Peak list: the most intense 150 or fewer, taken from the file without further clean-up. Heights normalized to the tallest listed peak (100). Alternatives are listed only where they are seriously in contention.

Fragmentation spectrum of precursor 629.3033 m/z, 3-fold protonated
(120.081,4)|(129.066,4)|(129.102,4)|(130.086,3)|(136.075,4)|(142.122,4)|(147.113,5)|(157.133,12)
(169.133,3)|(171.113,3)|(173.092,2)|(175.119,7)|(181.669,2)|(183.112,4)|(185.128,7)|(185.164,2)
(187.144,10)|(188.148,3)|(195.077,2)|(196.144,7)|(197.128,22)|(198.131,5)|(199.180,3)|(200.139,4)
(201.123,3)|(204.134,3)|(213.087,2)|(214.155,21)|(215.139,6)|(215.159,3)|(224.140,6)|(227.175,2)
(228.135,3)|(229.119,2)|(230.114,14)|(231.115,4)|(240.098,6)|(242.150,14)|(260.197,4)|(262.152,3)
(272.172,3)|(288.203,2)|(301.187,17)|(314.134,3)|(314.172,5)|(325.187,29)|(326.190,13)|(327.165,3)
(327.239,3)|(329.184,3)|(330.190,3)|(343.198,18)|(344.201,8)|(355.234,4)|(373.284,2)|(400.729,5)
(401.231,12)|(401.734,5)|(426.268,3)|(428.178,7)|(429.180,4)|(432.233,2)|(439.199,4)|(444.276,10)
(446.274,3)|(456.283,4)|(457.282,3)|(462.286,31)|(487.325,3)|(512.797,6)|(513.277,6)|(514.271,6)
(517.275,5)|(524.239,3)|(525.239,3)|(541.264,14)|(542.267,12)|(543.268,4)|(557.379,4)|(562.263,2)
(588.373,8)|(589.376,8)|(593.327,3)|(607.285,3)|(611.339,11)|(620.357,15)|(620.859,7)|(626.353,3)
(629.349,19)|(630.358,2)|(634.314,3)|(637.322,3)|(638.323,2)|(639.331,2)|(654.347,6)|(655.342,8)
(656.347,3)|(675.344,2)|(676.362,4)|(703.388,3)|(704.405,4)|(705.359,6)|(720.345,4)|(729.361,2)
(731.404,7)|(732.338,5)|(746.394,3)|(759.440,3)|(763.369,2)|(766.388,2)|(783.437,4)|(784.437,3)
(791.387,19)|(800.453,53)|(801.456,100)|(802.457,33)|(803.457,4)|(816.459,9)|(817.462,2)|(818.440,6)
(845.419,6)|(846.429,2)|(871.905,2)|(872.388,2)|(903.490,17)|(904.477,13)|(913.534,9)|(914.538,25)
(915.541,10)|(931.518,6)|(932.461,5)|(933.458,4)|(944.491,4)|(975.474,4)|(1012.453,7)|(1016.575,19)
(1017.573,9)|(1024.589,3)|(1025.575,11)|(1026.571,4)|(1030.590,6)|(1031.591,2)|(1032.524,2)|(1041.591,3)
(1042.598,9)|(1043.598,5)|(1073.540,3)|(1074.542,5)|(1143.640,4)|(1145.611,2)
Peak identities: 175.12 -> y1 +R; 446.27 -> y4 +TAV; 676.36 -> y6 +TE; 791.39 -> y7 +D; 562.26 -> b4; 675.34 -> b5 +I; 746.39 -> b6 +A; 932.46 -> b8 +EG; 729.36 -> b6-NH3; 120.08 -> Imm-F; 136.08 -> Imm-Y; 933.46 -> b8 isotope
Putative peptide: FREEIAEGYDTETAVR 0.90
Calculated mass: 1884.8854 Da | Precursor mass error: +1.4 ppm | Intensity explained: 5% | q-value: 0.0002 | From protein: Trehalose monomycolate exporter MmpL3 (mmpL3, P9WJV5) | Position in protein: 260-275 | Species: Mycobacterium tuberculosis | Observed mass: 1884.888 Da
Another precursor seems to contribute: LTQLPDTNIIK [z=2] - 147.11 -> y1; 215.14 -> b2; 260.20 -> y2; 343.20 -> b3; 373.28 -> y3; 456.28 -> b4; 487.33 -> y4; 588.37 -> y5; 800.45 -> y7; 913.53 -> y8; 1041.59 -> y9

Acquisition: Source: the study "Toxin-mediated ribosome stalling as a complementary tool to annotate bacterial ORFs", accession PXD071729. Sample: Mycobacterium tuberculosis H37Rv. Peptides were produced with trypsin as the protease. The mass spectrometer used for acquisition was Orbitrap Eclipse.